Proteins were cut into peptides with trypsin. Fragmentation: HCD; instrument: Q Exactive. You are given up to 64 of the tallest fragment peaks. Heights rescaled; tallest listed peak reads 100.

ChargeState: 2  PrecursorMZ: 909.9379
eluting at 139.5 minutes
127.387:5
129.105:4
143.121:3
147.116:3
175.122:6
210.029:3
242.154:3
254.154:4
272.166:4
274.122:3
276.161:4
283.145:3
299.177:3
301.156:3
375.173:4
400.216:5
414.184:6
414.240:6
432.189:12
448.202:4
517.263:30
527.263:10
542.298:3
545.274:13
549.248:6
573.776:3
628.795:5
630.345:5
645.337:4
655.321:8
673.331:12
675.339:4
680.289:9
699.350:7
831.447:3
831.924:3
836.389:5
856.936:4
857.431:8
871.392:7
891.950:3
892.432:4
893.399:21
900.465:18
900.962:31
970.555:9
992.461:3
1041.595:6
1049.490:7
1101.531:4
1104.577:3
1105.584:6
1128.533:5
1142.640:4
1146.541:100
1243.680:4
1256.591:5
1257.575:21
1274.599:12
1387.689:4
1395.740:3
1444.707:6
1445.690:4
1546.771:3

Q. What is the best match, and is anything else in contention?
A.
  AAMTGIQPGVGGVMTGDEK - secure, 99%

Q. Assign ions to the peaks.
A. 448.20 y4 | 549.25 y5 +T | 680.29 y6 +M | 893.40 y9 +GGV | 992.46 y10 +V | 1049.49 y11 +G | 1146.54 y12 +P | 573.78 y12++ | 1274.60 y13 +Q | 1387.69 y14 +I | 1444.71 y15 +G | 274.12 b3 +AAM | 375.17 b4 +T | 432.19 b5 +G | 545.27 b6 +I | 673.33 b7 +Q | 1128.53 y12-H2O | 1256.59 y13-H2O | 1257.58 y13-NH3 | 628.80 y13-H2O++ | 414.18 b5-H2O | 527.26 b6-H2O | 655.32 b7-H2O | 645.34 a7 | 400.22 internal-TGIQ

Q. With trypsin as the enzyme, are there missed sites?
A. None present.